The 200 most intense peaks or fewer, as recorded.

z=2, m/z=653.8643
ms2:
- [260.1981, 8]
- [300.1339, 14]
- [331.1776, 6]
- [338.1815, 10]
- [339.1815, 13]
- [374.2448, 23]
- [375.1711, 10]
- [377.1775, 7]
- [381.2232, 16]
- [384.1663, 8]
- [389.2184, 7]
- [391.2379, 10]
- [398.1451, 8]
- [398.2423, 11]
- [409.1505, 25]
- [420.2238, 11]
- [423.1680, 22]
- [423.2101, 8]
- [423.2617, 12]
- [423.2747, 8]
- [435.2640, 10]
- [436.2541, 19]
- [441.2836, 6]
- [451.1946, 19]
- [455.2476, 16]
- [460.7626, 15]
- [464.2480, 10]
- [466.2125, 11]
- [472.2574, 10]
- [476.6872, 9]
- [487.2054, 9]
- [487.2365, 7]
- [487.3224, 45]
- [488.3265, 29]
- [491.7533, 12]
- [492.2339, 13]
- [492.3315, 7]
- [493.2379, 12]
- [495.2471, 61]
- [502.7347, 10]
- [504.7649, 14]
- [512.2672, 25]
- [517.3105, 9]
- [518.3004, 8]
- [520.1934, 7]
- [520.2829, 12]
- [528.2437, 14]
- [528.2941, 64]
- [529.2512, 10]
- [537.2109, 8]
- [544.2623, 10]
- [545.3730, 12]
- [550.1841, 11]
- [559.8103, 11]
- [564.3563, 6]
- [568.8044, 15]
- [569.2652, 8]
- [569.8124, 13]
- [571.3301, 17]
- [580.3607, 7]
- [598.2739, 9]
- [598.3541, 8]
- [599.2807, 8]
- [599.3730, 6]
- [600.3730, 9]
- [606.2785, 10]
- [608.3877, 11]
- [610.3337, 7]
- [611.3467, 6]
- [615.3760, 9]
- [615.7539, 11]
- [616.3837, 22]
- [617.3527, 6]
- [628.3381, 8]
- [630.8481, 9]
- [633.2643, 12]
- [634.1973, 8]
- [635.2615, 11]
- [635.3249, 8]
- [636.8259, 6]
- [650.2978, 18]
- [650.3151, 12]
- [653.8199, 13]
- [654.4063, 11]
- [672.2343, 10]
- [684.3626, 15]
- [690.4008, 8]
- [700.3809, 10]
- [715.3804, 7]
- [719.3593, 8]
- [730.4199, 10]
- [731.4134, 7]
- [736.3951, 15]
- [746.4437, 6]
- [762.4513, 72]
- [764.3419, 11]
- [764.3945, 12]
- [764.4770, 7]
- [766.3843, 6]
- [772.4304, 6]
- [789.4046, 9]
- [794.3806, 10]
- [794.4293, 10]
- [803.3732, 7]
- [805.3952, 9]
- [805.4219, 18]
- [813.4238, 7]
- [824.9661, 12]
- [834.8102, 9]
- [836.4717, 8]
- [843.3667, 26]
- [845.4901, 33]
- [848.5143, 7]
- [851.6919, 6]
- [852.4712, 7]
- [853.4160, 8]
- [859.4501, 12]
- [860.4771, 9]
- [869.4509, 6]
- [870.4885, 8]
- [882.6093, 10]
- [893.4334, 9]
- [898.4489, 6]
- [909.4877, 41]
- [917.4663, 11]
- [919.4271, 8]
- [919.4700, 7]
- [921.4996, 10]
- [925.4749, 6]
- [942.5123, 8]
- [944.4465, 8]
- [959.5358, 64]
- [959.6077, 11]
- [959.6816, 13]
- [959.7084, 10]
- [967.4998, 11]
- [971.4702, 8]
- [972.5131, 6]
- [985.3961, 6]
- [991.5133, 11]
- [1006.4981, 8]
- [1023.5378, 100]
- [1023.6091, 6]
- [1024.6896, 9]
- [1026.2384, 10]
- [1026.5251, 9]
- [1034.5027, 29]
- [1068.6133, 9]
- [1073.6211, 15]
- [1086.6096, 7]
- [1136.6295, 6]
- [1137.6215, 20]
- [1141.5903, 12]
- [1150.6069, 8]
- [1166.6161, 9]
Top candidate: GILNM(+15.99)FQLNIK (0.99)
Monoisotopic mass: 1305.7115 Da | Intensity explained: 29% | Bond coverage: 8 of 10
Annotation: 260.1981 (y2 +IK); 374.2448 (y3 +N); 487.3224 (y4 +L); 615.3760 (y5 +Q); 762.4513 (y6 +F); 909.4877 (y7 +M(+15.99)); 455.2476 (y7 2+); 1023.5378 (y8 +N); 512.2672 (y8 2+); 1136.6295 (y9 +L); 568.8044 (y9 2+); 398.2423 (b4); 598.3541 (y5-NH3); 845.4901 (y7-CH4SO); 959.5358 (y8-CH4SO); 1006.4981 (y8-NH3); 528.2437 (b5-NH3); 803.3732 (b7-NH3); 375.1711 (int. LNM(+15.99)); 389.2184 (int. FQL); 423.1680 (int. M(+15.99)FQ); 537.2109 (int. NM(+15.99)FQ); 488.3265 (y4 isotope); 529.2512 (b5-NH3 isotope)

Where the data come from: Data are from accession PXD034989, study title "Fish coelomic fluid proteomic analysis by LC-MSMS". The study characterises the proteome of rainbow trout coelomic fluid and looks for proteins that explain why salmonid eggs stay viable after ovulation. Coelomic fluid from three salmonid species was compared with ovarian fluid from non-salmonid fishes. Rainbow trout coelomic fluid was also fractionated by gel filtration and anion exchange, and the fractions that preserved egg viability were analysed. Digestion of the proteins employed trypsin. The mass spectrometer was timsTOF Pro.